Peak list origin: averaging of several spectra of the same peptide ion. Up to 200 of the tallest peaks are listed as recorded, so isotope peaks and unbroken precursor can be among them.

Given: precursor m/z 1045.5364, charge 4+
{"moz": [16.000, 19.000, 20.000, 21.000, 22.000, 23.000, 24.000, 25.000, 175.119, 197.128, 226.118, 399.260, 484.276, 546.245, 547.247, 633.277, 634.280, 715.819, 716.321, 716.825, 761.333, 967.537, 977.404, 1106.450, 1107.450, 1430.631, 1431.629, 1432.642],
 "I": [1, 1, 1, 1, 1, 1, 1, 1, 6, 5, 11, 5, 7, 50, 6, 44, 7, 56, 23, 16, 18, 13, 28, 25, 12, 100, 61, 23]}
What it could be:
  ITALGDTVTIQALSGNGEALLALLDNALPAGVESEQSPNC(+57.02)R [about even, 60%]
Peak annotations:
ion	m/z
y(1) +R	175.119
y(4) +PNC(+57.02)	546.245
y(5) +S	633.277
y(6) +Q	761.333
y(8) +SE	977.404
y(9) +E	1106.450
y(13)	1430.631
y(13)^2+	715.819
b(4)	399.260
b(2)-H2O	197.128
b(10)-H2O	967.537
PAG internal	226.118
y(4) 13C	547.247
y(5) 13C	634.280
y(13)^2+ 13C	716.321
y(13)^2+ 13C2	716.825
y(9) 13C	1107.450
y(13) 13C	1431.629
y(13) 13C2	1432.642

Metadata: Source organism: Escherichia coli. Acquired with HCD fragmentation.